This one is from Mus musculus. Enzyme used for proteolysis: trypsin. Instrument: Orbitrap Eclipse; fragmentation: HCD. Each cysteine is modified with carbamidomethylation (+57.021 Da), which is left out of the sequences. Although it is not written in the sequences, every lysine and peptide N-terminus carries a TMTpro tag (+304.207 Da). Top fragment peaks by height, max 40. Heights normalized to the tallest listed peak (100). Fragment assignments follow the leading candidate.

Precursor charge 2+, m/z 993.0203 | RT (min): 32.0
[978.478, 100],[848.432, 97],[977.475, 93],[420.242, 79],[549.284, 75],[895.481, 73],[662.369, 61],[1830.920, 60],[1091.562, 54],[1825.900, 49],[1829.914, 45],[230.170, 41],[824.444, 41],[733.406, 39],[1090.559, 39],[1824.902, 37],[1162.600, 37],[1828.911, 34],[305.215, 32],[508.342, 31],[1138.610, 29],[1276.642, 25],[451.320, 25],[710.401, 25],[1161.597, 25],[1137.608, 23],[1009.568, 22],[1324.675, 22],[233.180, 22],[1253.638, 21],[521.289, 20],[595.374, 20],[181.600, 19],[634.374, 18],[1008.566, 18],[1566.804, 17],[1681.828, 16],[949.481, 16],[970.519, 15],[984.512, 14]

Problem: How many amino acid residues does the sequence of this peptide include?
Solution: Number of residues: 13.

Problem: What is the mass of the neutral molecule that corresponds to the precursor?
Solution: 1984.026 Da, the result of (m/z minus 1.00728) times 2.

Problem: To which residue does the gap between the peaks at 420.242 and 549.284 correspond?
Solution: The interval measures 129.042 and matches glutamate (E), residue mass 129.043.

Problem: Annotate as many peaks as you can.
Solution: [(451.320, "y1"), (508.342, "y2"), (595.374, "y3"), (710.401, "y4"), (824.444, "y5"), (895.481, "y6"), (1008.566, "y7"), (1137.608, "y8"), (420.242, "b1"), (549.284, "b2"), (662.369, "b3"), (733.406, "b4"), (848.432, "b5"), (977.475, "b6"), (1090.559, "b7"), (1161.597, "b8"), (521.289, "a2"), (634.374, "a3"), (949.481, "a6"), (984.512, "prec-NH3++"), (305.215, "cleaved tag"), (978.478, "b6 M+1"), (1009.568, "y7 M+1"), (1138.610, "y8 M+1")]

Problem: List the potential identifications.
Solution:
1) DELADEIANS(+27.99)SGK: probable

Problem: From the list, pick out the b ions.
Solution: b1, b2, b3, b4, b5, b6, b7 and b8.

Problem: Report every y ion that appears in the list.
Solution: y1, y2, y3, y4, y5, y6, y7 and y8.

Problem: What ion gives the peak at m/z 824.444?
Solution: That peak, m/z 824.444, is y5: the last 5 residues (NSSGK), charge 1+.

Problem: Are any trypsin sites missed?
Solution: None.